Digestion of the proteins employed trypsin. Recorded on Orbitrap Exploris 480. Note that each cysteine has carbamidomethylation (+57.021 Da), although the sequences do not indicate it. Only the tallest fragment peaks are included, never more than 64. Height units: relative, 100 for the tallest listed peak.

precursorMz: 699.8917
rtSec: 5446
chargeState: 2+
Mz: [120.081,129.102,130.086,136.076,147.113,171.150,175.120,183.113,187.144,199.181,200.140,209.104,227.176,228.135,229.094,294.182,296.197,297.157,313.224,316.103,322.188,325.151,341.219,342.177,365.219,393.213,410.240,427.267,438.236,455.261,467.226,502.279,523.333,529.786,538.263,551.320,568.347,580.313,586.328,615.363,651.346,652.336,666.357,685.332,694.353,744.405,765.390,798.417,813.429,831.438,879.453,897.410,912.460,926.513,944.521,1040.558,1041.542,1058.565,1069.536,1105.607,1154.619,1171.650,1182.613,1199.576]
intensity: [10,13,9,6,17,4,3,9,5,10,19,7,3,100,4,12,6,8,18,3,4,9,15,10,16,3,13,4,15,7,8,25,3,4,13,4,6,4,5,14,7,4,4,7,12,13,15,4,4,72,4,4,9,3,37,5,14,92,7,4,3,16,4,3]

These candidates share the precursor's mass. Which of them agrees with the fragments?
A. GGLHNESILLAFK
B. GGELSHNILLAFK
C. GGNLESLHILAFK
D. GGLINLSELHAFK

Option D: GGLINLSELHAFK.

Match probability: 99%
Peak assignments:
* 147.11 = y1+
* 294.18 = y2+
* 365.22 = y3+
* 502.28 = y4+
* 615.36 = y5+
* 744.41 = y6+
* 831.44 = y7+
* 944.52 = y8+
* 1058.57 = y9+
* 529.79 = y9++
* 1171.65 = y10+
* 586.33 = y10++
* 228.14 = b3+
* 341.22 = b4+
* 455.26 = b5+
* 568.35 = b6+
* 1105.61 = b11+
* 129.10 = y1-H2O+
* 130.09 = y1-NH3+
* 813.43 = y7-H2O+
* 926.51 = y8-H2O+
* 1040.56 = y9-H2O+
* 1041.54 = y9-NH3+
* 1154.62 = y10-NH3+
* 438.24 = b5-NH3+
* 551.32 = b6-NH3+
* 200.14 = a3+
* 313.22 = a4+
* 427.27 = a5+
* 199.18 = int(LI-CO)
* 209.10 = int(HA)
* 227.18 = int(LI)
* 322.19 = int(LHA)
* 467.23 = int(SELH)
* 120.08 = imm(F)